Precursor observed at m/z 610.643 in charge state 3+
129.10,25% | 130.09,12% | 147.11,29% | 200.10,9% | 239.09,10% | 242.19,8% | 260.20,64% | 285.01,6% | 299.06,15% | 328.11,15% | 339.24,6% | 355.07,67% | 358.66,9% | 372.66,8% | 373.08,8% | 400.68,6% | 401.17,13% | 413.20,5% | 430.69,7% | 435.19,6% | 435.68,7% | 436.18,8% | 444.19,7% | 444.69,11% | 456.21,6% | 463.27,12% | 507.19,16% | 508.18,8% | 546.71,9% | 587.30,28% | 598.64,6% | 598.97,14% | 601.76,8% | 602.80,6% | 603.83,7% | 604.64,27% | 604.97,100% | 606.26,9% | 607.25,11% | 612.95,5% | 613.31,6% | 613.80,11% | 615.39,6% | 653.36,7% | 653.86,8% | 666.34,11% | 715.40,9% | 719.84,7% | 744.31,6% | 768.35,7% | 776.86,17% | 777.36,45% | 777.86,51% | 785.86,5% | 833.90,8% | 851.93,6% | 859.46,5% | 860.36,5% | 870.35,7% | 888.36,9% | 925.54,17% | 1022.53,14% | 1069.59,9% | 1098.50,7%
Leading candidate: QGSHDVHGSPLKPDDIK - high
Calculated mass: 1828.9068 Da
Bonds covered: 8 of 16
Order taken from the database: Q1-D5, G8-S9, P10-L11, P13-D15
What each peak is: y_1-H2O = 129.10, y_1-NH3 = 130.09, y_1 = 147.11, y_2-H2O = 242.19, y_2 = 260.20, internal-PDD = 328.11, internal-PLK = 339.24, b_7-NH3++ = 372.66, b_8-H2O++ = 400.68, b_8-NH3++ = 401.17, b_9-H2O++ = 444.19, b_9-NH3++ = 444.69, internal-KPDD = 456.21, y_8++ = 463.27, b_5-H2O = 507.19, b_5-NH3 = 508.18, y_5 = 587.30, y_11++ = 603.83, precursor-H2O+++ = 604.64, precursor-NH3+++ = 604.97, b_6-H2O = 606.26, b_6-NH3 = 607.25, b_12-H2O++ = 613.31, b_12-NH3++ = 613.80, y_12++ = 653.36, y_12++ 13C = 653.86, internal-PLKPDD = 666.34, y_6 = 715.40, b_14-NH3++ = 719.84, b_7-NH3 = 744.31, b_15-H2O++ = 776.86, b_15-NH3++ = 777.36, b_15-NH3++ 13C = 777.86, b_15++ = 785.86, b_9-NH3 = 888.36, y_8 = 925.54, y_10 = 1069.59, b_11-NH3 = 1098.50

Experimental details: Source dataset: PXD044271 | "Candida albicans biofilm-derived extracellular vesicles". Species: Candida albicans. Sample conditions: strain: SC5314; material: biofilm-derived extracellular vesicles; medium: RPMI 1640 with HEPES; time: 48 h biofilm growth. Proteins were cut into peptides with trypsin. Mass spectrometer: Q Exactive HF.